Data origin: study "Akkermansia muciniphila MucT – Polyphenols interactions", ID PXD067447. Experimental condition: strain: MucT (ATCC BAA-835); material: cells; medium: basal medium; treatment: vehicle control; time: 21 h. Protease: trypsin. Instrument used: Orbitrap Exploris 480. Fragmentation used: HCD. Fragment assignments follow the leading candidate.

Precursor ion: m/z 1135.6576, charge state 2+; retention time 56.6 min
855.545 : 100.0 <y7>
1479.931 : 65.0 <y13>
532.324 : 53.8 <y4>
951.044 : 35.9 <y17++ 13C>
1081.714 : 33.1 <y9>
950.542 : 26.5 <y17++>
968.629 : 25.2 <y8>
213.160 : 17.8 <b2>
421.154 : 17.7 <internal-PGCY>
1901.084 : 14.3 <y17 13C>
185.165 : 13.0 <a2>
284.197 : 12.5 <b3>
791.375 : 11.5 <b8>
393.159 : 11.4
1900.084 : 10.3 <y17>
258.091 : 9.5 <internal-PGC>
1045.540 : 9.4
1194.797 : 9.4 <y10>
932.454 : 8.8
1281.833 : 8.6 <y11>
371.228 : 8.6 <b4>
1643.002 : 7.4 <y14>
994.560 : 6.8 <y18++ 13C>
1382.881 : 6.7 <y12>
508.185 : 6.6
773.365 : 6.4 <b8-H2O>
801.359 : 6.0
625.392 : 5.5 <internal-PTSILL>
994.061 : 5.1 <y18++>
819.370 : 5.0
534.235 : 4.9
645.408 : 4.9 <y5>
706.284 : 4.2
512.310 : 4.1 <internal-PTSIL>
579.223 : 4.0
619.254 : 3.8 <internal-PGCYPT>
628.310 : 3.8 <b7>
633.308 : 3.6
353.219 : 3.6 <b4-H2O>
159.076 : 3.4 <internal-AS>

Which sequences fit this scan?
IVASPGCYPTSILLPLIPLFR, 99%

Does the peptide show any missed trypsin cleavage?
None present.

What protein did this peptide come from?
N-acetyl-gamma-glutamyl-phosphate reductase (argC, B2UKZ6), residues 149 to 169.

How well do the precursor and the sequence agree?
Computed m/z 1135.6527, giving +4.3 ppm error.

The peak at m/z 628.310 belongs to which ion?
m/z 628.310 is due to b7, that is, the first 7 residues (IVASPGC), charge 1+.